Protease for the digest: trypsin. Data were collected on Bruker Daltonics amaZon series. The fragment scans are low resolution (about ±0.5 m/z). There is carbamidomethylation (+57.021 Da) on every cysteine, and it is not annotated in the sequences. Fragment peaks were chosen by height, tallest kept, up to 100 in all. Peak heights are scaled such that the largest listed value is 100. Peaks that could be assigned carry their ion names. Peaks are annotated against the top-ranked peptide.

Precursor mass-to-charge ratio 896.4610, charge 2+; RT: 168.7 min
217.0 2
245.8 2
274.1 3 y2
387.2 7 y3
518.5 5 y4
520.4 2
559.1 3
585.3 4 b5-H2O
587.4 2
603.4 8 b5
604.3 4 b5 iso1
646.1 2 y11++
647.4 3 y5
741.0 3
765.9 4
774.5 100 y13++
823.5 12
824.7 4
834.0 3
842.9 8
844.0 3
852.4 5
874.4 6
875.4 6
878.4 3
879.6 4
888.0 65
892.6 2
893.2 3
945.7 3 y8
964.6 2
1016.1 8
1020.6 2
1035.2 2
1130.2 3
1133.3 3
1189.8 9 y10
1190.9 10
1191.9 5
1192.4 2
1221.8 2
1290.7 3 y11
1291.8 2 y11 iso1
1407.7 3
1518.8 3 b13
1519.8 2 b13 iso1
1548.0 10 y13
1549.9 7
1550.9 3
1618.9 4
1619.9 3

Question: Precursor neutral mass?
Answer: The neutral mass is 1790.907 Da, from (m/z − 1.00728) × 2.

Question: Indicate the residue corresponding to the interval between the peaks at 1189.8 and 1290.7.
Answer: Difference 100.9, in line with threonine (T) (residue mass 101.0).

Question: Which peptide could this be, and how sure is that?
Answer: FPPCTPFGIQEMIVR
Reliability: 0.99

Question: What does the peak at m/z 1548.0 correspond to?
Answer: That's y13 at m/z 1548.0, in other words the last 13 residues (PCTPFGIQEMIVR), charge 1+.

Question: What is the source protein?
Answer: Bifunctional protein FolD (folD2, A0A5K7ZES4, Desulfosarcina ovata), residues 140 to 154; it is shared, with other genes numbering 1.

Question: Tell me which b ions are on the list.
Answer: b5 and b13.